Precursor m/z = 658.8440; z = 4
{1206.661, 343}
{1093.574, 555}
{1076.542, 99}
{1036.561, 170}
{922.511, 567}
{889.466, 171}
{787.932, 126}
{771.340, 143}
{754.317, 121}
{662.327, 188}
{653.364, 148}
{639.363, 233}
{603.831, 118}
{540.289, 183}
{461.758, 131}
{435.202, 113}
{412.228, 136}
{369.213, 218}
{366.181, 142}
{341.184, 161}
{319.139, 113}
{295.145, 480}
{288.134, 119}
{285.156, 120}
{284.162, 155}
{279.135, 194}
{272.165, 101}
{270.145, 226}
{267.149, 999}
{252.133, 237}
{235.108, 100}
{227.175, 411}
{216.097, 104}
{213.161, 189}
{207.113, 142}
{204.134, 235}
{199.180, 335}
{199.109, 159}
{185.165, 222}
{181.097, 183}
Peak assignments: 204.134 y2, 412.228 y4, 540.289 y5, 639.363 y6, 922.511 y8, 461.758 y8++, 1036.561 y9, 1093.574 y10, 1206.661 y11, 603.831 y11++, 653.364 y12++, 787.932 y15++, 295.145 b2, 366.181 b3, 771.340 b7, 1076.542 y10-NH3, 435.202 b4-H2O, 754.317 b7-NH3, 267.149 a2, 181.097 int PT-H2O, 185.165 int VL-CO, 199.109 int PT, 207.113 int SF-CO, 213.161 int VL, 235.108 int SF, 252.133 int PTA-H2O, 270.145 int PTA, 284.162 int PK(+58.01), 285.156 int GNL, 319.139 int FGN, 369.213 int PTAV
Likeliest peptide: FFASFGNLSSPTAVLGNPK(+58.01)VQAHGK
Certainty: 0.75
Precursor neutral mass: 2631.347 Da

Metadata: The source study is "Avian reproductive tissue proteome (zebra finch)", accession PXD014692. The analysed material came from Taeniopygia guttata. Gonads dounced in RIPA buffer, 150 µg protein run on NuPAGE gel, 4 molecular-weight fractions per sample, in-gel trypsin digestion, StageTip desalting; EASY-nLC 1200 C18 215-min gradient, Q Exactive HF Top20 DDA, MaxQuant LFQ. The protein sample was treated with trypsin for digestion. Dissociation method: HCD.